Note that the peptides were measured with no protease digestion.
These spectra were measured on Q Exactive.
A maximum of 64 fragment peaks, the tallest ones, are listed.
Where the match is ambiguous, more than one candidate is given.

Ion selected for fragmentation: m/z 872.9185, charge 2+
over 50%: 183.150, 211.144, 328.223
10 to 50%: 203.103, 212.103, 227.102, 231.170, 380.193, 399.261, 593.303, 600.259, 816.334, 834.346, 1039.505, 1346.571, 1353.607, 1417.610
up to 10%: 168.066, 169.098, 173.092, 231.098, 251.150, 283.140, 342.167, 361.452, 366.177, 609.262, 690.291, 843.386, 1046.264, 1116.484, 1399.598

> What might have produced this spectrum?
EIHYM(+15.99)GSPNATEAPLV
Reliability: 99%
Other possibilities: none in contention

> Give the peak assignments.
  328.223 y3+
  183.150 int(PL-CO)
  211.144 int(PL)
  834.346 b7+
  1417.610 b13+
  399.261 y4+
  816.334 b7-H2O+
  1353.607 b13-CH4SO+
  231.170 y2+
  380.193 b3+
  1346.571 b12+
  203.103 int(TE-CO)
  600.259 b11-H2O++
  212.103 int(PN)
  1399.598 b13-H2O+
  169.098 int(AP)
  1116.484 b10+
  609.262 b11++
  690.291 b5+
  231.098 int(TE)
  283.140 int(PNA)
  173.092 int(AT)
  251.150 int(IH)

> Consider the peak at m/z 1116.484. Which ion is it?
m/z 1116.484, ion b10+, the first 10 residues (EIHYMGSPNA), charge 1+.